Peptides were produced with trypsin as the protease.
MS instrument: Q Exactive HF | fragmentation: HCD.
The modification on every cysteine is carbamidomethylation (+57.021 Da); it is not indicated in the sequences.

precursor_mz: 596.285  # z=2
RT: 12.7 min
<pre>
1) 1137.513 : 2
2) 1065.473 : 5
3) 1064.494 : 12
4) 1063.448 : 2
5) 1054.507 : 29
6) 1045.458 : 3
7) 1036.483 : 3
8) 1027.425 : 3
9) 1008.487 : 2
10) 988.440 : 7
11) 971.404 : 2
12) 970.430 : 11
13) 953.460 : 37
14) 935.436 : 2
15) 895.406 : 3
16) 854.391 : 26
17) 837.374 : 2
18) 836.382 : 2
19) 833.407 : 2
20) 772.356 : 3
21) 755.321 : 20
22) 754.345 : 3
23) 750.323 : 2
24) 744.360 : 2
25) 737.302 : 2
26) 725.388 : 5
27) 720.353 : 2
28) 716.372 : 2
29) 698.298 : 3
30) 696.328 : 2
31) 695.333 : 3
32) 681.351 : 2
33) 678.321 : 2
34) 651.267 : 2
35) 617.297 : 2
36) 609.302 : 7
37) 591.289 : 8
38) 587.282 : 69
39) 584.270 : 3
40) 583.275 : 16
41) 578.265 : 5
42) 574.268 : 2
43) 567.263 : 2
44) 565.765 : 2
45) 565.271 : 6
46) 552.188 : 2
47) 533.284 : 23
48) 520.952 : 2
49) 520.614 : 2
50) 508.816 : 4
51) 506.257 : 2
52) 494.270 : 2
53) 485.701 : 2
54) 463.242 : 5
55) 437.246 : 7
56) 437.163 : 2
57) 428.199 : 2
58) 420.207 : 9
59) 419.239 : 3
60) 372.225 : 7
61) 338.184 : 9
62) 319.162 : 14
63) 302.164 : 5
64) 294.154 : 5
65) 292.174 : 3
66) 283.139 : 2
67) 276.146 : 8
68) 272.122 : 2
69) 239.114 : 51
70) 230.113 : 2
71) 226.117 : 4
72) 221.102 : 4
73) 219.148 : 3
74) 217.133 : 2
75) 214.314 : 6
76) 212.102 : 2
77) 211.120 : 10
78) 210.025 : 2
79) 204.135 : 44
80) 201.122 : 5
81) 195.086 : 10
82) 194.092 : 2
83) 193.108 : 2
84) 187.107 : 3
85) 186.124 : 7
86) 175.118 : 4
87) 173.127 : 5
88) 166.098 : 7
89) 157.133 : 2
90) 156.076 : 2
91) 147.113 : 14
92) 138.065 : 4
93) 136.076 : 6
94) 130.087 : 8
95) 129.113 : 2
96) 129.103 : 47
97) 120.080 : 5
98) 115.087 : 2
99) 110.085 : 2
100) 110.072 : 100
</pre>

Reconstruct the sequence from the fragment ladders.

Neutral precursor mass: 1190.555 Da, from m/z 596.285 at charge 2+.

Stepping through the y ions from the C-terminus, beginning from water plus a proton (19.018):
y1 147.113: +128.095 = K
y2 204.135: +57.022 = G
y3 319.162: +115.027 = D
y4 420.207: +101.045 = T
y5 583.275: +163.068 = Y
y6 698.298: +115.023 = D
y7 755.321: +57.023 = G
y8 854.391: +99.070 = V
y9 953.460: +99.069 = V
y10 1054.507: +101.047 = T
The whole peptide (MH+) lies 137.06 above the last y ion, matching H

b ladder as read from the N-terminus, with a proton (1.007) as the base:
b2 239.114: +238.107 = a gap consistent with H + T
b3 338.184: +99.070 = V
b4 437.246: +99.062 = V
b5 494.270: +57.024 = G
b6 609.302: +115.032 = D
b7 772.356: +163.054 = Y
b9 988.440: +216.084 = a gap consistent with D + T, or E + S
b10 1045.458: +57.018 = G
Step from the last b ion to MH+ less water: 128.09 = K

Peptide match HTVVGDYTDGK; calc. mass 1190.557 Da.

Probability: 0.99
Annotated peaks: 147.113 y1, 204.135 y2, 319.162 y3, 420.207 y4, 583.275 y5, 698.298 y6, 755.321 y7, 854.391 y8, 953.460 y9, 1054.507 y10, 239.114 b2, 338.184 b3, 437.246 b4, 494.270 b5, 609.302 b6, 772.356 b7, 988.440 b9, 1045.458 b10, 129.103 y1-18, 130.087 y1-17, 186.124 y2-18, 187.107 y2-17, 283.139 y5-18(2+), 836.382 y8-18, 837.374 y8-17, 221.102 b2-18, 419.239 b4-18, 591.289 b6-18, 754.345 b7-18, 428.199 b8-18(2+), 970.430 b9-18, 211.120 a2, 587.282 precursor-18(2+), 173.127 internal TV-28, 201.122 internal TV, 272.122 internal VGD, 110.072 imm(H), 136.076 imm(Y)